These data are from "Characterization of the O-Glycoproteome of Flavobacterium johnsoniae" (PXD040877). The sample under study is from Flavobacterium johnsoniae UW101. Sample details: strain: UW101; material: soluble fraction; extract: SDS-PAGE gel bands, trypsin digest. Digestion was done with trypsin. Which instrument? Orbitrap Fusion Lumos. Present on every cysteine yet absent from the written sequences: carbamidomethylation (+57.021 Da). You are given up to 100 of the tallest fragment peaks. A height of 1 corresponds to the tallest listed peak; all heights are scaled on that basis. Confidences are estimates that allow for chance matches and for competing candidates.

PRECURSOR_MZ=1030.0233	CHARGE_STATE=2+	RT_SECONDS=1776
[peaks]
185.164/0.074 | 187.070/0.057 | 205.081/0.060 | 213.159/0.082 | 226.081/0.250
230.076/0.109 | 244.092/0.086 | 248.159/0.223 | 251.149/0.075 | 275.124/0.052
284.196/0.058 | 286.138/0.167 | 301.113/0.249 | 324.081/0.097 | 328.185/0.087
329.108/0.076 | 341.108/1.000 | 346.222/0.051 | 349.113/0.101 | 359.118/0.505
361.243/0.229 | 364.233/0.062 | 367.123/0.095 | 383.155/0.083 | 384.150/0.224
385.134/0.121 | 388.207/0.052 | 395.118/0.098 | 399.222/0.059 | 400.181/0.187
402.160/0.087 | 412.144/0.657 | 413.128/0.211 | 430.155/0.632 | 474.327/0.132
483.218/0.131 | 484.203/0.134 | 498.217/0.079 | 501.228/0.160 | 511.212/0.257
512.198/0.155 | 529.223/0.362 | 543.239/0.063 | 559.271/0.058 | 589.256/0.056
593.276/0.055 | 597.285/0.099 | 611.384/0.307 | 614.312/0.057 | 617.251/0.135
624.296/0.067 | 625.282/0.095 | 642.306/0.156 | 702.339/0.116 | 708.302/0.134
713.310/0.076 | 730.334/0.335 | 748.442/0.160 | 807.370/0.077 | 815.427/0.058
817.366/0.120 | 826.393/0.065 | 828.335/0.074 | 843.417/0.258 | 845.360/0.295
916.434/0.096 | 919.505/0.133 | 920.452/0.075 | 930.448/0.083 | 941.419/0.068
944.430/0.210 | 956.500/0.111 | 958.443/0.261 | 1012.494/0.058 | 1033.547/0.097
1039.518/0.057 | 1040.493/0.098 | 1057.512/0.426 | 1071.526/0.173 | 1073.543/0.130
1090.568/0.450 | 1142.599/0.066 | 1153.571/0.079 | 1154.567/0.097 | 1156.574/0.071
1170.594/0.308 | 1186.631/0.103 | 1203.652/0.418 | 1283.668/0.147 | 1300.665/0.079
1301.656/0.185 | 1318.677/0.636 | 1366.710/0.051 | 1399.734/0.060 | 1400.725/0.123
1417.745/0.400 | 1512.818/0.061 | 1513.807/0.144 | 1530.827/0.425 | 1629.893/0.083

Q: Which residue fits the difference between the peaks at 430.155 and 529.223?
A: It works out to 99.068, which fits valine (V) (residue mass 99.068).

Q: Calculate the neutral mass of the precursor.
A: Computed: 2058.032 Da. Method: (m/z − 1.00728) × 2.

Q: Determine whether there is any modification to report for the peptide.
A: Nope.

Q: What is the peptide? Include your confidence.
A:
1) ENDAVLVDLGNGNHHIITK - 99%

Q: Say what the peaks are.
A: {"y2": 248.159, "y3": 361.243, "y4": 474.327, "y5": 611.384, "y6": 748.442, "y8": 919.505, "y9": 1033.547, "y10": 1090.568, "y11": 1203.652, "y12": 1318.677, "y13": 1417.745, "y14": 1530.827, "y15": 1629.893, "b2": 244.092, "b3": 359.118, "b4": 430.155, "b5": 529.223, "b6": 642.306, "y10-NH3": 1073.543, "y11-NH3": 1186.631, "y12-H2O": 1300.665, "y12-NH3": 1301.656, "y13-H2O": 1399.734, "y13-NH3": 1400.725, "y14-H2O": 1512.818, "y14-NH3": 1513.807, "y18-H2O²⁺": 956.500, "b2-H2O": 226.081, "b3-H2O": 341.108, "b4-H2O": 412.144, "b4-NH3": 413.128, "b5-H2O": 511.212, "b5-NH3": 512.198, "b6-H2O": 624.296, "b6-NH3": 625.282, "a4": 402.160, "a5": 501.228, "a6": 614.312, "VL-CO internal": 185.164, "DA internal": 187.070, "VL internal": 213.159, "ND internal": 230.076, "HI internal": 251.149, "HH internal": 275.124, "AVL internal": 284.196, "DAV internal": 286.138, "NDA internal": 301.113, "LVD internal": 328.185, "HII internal": 364.233, "HHI internal": 388.207, "DAVL internal": 399.222, "NDAV internal": 400.181}

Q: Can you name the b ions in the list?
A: b2, b3, b4, b5 and b6.

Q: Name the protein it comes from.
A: Cystathionine beta-synthase (Fjoh_1927, A5FIK4), residues 427 to 445.

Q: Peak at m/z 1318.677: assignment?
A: Assignment for m/z 1318.677: y12, i.e. the last 12 residues (DLGNGNHHIITK), charge 1+.

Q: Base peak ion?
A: The signal at m/z 341.108 corresponds to b3-H2O, namely the first 3 residues (END), charge 1+ after loss of water.